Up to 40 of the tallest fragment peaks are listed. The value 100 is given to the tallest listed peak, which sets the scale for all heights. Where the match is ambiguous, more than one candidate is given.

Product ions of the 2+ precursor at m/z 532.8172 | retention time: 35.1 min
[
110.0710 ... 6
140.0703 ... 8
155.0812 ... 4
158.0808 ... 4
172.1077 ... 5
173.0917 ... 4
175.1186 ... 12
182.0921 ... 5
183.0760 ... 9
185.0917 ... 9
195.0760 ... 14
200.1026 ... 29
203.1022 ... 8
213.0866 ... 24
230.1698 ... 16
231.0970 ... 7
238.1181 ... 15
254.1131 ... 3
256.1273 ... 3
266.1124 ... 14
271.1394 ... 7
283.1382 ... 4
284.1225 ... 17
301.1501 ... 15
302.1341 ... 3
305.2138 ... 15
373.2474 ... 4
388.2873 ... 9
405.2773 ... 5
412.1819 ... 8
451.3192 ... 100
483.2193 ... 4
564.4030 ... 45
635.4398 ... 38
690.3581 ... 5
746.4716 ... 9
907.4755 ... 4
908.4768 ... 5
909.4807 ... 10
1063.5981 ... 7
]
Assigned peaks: 451.3192 = y1, 564.4030 = y2, 635.4398 = y3, 200.1026 = internal AQ, 213.0866 = b2-H2O, 284.1225 = b3-H2O, 305.2138 = tag ion, 301.1501 = internal TAQ, 746.4716 = y4-NH3, 412.1819 = b4-H2O, 203.1022 = a2, 271.1394 = internal AQA, 231.0970 = b2, 172.1077 = internal AQ-CO, 173.0917 = internal TA, 155.0812 = internal TA-H2O, 283.1382 = internal TAQ-H2O, 483.2193 = b5-H2O, 302.1341 = b3
Candidate sequences: {"ETAQALK(+304.21)": "50%", "ETAQAIK(+304.21)": "50%"}
Neutral mass: 1063.620 Da

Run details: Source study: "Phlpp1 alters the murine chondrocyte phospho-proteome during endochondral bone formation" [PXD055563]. Sample origin: Mus musculus. The sample: material: chondrocytes; extract: total protein (unenriched); fraction: 02. Cleaved with trypsin. Acquisition instrument: Orbitrap Fusion Lumos.